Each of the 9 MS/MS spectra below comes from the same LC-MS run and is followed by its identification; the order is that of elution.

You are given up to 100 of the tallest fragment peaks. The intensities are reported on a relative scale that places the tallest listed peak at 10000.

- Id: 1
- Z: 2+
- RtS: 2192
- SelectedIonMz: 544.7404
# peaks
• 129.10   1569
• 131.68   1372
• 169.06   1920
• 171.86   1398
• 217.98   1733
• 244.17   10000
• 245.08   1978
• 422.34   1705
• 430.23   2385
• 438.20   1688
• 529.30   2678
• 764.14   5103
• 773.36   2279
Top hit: EGEDEVGEPK - highly likely, 90%
Formula: C44H69N11O21
Monoisotopic mass: 1087.4669 Da
Protein's organism: Mus musculus
Fragment annotation:
y2 244.17
y4 430.23
y5 529.30
y7 773.36
y1-H2O 129.10
b2-H2O 169.06
internal-ED 245.08

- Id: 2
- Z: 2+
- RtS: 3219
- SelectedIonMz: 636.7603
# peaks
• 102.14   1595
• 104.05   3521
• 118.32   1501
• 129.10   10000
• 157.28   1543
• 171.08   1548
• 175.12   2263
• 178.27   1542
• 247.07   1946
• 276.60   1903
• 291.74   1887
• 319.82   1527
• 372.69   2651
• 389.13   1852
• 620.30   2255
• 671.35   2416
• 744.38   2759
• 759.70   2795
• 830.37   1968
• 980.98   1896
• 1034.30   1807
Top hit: MDGSDFESTGAR - highly likely, 90%
Formula: C50H77N15O22S
Monoisotopic mass: 1271.5088 Da
Protein's organism: Mus musculus
Fragment annotation:
y1 175.12
y6 620.30
b2 247.07
imm M 104.05

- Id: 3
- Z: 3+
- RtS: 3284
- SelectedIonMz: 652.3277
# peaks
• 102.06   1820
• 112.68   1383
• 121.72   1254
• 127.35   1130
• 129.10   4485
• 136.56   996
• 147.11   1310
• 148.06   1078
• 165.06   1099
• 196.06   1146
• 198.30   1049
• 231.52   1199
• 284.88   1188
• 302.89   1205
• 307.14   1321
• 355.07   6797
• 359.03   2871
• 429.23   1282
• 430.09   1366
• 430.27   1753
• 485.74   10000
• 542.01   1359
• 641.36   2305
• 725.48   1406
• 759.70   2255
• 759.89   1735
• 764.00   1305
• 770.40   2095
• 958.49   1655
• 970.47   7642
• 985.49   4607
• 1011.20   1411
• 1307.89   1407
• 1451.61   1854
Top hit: RELEIESQPGEEQPVSK - highly likely, 90%
Formula: C82H135N23O32
Monoisotopic mass: 1953.9643 Da
Protein's organism: Mus musculus
Fragment annotation:
y1 147.11
y4 430.27
y9 970.47
y9++ 485.74
b5 641.36
b6 770.40
b7++ 429.23
b8 985.49
y1-H2O 129.10
imm E 102.06

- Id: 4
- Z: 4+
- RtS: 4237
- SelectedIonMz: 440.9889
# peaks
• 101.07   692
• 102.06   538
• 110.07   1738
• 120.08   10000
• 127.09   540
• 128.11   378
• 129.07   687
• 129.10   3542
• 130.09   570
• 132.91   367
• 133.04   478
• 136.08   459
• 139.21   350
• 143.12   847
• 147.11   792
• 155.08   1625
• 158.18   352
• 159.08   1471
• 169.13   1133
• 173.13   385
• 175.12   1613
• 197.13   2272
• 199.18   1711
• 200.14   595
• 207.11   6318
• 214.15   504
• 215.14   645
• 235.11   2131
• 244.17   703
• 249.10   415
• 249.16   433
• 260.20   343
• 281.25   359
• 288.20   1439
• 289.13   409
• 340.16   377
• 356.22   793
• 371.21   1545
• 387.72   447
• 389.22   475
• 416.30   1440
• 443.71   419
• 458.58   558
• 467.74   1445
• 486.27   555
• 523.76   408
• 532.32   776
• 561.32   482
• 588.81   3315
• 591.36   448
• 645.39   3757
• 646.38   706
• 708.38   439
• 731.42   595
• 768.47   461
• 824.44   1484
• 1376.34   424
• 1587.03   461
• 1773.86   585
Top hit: QIFPVLEC[Carbamidomethyl]KDDLRK - almost certain, 99%
Formula: C78H129N21O23S
Monoisotopic mass: 1759.9291 Da
Protein's organism: Mus musculus
Fragment annotation:
y1 147.11
y3 416.30
y6++ 387.72
y7++ 467.74
y9++ 588.81
b3 389.22
b4 486.27
y1-H2O 129.10
y1-NH3 130.09
y3-NH3++ 200.14
b3-H2O 371.21
a1 101.07
a2 214.15
imm E 102.06
imm F 120.08
imm C(cam) 133.04

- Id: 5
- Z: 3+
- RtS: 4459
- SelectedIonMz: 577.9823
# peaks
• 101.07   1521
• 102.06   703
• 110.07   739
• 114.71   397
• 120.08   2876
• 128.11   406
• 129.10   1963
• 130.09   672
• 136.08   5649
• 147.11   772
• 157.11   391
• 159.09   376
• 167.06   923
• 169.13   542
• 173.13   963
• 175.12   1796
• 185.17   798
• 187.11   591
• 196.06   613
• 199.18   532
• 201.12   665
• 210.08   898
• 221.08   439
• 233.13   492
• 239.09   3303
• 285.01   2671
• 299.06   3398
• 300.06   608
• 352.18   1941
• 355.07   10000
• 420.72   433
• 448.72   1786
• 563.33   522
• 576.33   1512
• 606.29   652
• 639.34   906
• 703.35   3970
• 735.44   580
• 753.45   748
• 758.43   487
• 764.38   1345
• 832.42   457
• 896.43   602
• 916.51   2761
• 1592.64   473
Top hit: KPELVVSYLPPGM[Oxidation]ASK - highly likely, 90%
Formula: C79H130N18O23S
Monoisotopic mass: 1730.9277 Da
Protein's organism: Mus musculus
Fragment annotation:
y1 147.11
y6 606.29
y7 703.35
y7++ 352.18
b7 753.45
b8 916.51
y1-H2O 129.10
y1-NH3 130.09
b7-H2O 735.44
imm E 102.06
imm Y 136.08

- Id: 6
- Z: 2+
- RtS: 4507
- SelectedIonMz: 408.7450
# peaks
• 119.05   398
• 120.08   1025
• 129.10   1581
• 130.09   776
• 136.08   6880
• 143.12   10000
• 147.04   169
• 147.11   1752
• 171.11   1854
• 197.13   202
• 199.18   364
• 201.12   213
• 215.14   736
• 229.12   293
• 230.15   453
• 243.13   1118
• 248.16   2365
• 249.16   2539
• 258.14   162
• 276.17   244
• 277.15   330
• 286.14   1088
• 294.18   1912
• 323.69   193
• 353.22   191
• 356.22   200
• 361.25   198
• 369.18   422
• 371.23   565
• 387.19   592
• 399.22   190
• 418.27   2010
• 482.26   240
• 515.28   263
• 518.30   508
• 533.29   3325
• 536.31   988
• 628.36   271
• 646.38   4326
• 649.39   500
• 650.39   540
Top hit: GLIDGLTK - almost certain, 99%
Formula: C36H65N9O12
Monoisotopic mass: 815.4753 Da
Fragment annotation:
y1 147.11
y2 248.16
y3 361.25
y4 418.27
y5 533.29
y6 646.38
y6++ 323.69
b2 171.11
b4 399.22
y1-H2O 129.10
y1-NH3 130.09
y2-H2O 230.15
y4-NH3++ 201.12
y5-H2O 515.28
y5-H2O++ 258.14
y6-H2O 628.36
y7-H2O++ 371.23
a2 143.12
internal-LT-H2O 197.13
internal-LT 215.14
internal-ID 229.12
internal-IDG 286.14
internal-DGLT 387.19

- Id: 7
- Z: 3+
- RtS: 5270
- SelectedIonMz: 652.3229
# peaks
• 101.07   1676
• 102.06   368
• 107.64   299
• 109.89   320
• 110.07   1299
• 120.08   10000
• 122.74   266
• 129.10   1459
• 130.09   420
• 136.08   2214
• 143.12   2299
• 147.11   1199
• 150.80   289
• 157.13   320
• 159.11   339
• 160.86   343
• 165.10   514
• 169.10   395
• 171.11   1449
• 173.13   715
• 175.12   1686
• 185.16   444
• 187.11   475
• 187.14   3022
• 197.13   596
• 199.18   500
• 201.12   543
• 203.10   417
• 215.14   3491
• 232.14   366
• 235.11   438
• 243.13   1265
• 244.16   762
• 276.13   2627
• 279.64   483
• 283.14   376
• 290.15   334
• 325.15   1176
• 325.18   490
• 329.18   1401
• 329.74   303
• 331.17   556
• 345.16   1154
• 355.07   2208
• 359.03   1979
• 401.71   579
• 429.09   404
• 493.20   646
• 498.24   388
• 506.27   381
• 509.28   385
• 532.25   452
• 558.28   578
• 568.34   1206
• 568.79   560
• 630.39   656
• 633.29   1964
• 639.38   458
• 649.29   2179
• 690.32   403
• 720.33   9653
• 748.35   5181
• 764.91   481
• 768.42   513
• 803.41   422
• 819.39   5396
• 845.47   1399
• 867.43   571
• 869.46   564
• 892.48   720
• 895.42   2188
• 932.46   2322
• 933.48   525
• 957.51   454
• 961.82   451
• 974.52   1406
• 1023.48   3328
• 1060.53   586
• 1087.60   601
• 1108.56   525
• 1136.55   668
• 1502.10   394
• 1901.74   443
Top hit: RGQFC[Carbamidomethyl]VFQLVSTENNR - almost certain, 99%
Formula: C83H131N27O26S
Monoisotopic mass: 1953.9479 Da
Protein's organism: Mus musculus
Fragment annotation:
y1 175.12
y4 532.25
y5 633.29
y6 720.33
y7 819.39
y8 932.46
y9 1060.53
b5 649.29
b5++ 325.15
b6 748.35
b7 895.42
b8 1023.48
b9 1136.55
b9++ 568.79
a7 867.43
a9 1108.56
internal-VS-CO 159.11
internal-VS-H2O 169.10
internal-VS 187.11
internal-QF 276.13
imm Q 101.07
imm E 102.06
imm F 120.08

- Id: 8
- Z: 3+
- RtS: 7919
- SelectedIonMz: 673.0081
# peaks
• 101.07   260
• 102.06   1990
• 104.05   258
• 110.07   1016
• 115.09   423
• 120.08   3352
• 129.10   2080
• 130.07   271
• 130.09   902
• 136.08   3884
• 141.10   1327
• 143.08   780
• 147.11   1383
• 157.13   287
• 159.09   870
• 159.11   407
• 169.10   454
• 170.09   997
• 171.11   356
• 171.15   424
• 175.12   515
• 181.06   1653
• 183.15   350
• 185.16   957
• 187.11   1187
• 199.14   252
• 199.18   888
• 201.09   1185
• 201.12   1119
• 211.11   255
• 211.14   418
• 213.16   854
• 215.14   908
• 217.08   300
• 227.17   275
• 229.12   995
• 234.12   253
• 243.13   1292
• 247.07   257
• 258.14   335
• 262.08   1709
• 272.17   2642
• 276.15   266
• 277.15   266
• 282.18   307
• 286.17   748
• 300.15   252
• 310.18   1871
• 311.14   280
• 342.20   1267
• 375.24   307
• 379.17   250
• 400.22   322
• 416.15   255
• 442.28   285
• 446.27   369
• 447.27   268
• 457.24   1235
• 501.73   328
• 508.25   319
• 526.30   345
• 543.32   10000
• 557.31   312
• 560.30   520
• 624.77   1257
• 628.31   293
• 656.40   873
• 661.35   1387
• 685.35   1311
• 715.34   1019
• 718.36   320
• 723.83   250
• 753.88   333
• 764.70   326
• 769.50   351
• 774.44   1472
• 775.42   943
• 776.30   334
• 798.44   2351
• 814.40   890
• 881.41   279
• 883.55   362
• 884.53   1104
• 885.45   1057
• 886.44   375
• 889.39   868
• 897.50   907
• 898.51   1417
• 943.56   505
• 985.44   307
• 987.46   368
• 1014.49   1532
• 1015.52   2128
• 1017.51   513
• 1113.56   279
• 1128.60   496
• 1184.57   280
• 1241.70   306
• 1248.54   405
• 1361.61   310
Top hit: NM[Oxidation]VDYHLIMDLIPAISR - highly likely, 90%
Formula: C89H145N23O26S2
Monoisotopic mass: 2016.0173 Da
Protein's organism: Mus musculus
Fragment annotation:
y1 175.12
y3 375.24
y4 446.27
y5 543.32
y5++ 272.17
y6 656.40
y7 769.50
y8 884.53
b2 262.08
b6 776.30
b7 889.39
b8++ 501.73
b10 1248.54
b10++ 624.77
b11 1361.61
y5-NH3 526.30
b8-NH3 985.44
internal-IPA 282.18
internal-DLI 342.20
internal-DYH 416.15
imm M 104.05
imm H 110.07
imm Y 136.08

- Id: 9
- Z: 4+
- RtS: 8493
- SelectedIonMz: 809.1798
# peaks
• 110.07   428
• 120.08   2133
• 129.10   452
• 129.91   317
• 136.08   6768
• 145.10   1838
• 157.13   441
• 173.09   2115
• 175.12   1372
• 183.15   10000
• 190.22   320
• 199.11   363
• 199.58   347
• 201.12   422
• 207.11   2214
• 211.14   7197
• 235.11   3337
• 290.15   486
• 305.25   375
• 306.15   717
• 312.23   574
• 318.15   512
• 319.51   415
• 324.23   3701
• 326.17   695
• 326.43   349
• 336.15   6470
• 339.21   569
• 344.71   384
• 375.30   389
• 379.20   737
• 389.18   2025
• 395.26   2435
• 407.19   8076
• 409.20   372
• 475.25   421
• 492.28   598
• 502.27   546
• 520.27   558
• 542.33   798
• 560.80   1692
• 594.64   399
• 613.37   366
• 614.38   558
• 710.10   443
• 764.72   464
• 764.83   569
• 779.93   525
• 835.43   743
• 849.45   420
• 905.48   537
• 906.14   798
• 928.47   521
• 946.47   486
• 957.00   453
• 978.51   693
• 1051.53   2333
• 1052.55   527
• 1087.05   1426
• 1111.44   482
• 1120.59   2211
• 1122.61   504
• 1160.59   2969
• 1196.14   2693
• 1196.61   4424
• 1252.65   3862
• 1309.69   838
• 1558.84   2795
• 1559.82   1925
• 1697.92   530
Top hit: TAYAIPILAFAFVC[Carbamidomethyl]HPEVLPIYSELKDR - highly likely, 90%
Formula: C153H233N35O40S
Monoisotopic mass: 3232.6995 Da
Protein's organism: Mus musculus
Fragment annotation:
y1 175.12
y2 290.15
y9 1120.59
y9++ 560.80
y13 1558.84
y13++ 779.93
y15++ 928.47
y17++ 1051.53
y18++ 1087.05
y19++ 1160.59
y21++ 1252.65
y21+++ 835.43
y23+++ 905.48
b2 173.09
b3 336.15
b4 407.19
b5 520.27
b3-H2O 318.15
b4-H2O 389.18
b5-H2O 502.27
a2 145.10
a4 379.20
a5 492.28
internal-IP-CO 183.15
internal-AY-CO 207.11
internal-IP 211.14
internal-AY 235.11
internal-AYA 306.15
internal-IPI 324.23
internal-PEV 326.17
internal-AIPI 395.26
internal-PILAF 542.33
internal-PILAFA 613.37
imm H 110.07
imm F 120.08
imm Y 136.08

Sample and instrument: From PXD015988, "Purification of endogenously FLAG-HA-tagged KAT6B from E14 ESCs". The sample was taken from Mus musculus. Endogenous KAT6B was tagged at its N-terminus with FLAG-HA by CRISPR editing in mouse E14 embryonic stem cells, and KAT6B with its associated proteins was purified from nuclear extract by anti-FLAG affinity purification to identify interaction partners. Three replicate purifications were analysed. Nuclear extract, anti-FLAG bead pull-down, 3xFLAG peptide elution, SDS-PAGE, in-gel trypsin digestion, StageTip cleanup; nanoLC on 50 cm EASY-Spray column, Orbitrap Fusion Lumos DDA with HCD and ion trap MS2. The peptides result from digestion with trypsin. For these measurements the instrument was Orbitrap Fusion Lumos and fragmentation was done by HCD.